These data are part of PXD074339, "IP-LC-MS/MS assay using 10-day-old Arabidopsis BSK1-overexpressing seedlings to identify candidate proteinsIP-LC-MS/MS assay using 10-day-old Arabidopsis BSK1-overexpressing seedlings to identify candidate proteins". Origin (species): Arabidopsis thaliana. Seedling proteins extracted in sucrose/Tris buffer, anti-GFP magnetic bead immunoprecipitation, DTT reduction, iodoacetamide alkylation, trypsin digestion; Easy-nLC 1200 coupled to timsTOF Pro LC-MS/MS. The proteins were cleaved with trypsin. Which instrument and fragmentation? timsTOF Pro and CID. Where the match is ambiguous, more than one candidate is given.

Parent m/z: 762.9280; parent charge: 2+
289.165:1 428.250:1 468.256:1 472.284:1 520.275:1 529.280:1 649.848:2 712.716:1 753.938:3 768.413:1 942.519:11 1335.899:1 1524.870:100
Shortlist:
#1 LILGADSPAIRENR	90%
Chemical formula: C65H113N21O21
Calculated monoisotopic mass: 1523.8420 Da
Matched intensity: 95%
Backbone bonds with an ion: 5 of 13
Measured neutral mass: 1523.841 Da
Stretches of unproven order: L3-A5, P8-E12, N13-R14
Identified fragments: 289.165 y2, 428.250 y7++, 942.519 y8, 529.280 y9++, 649.848 y12++, 520.275 y9-H2O++, 753.938 parent-H2O++, 1524.870 parent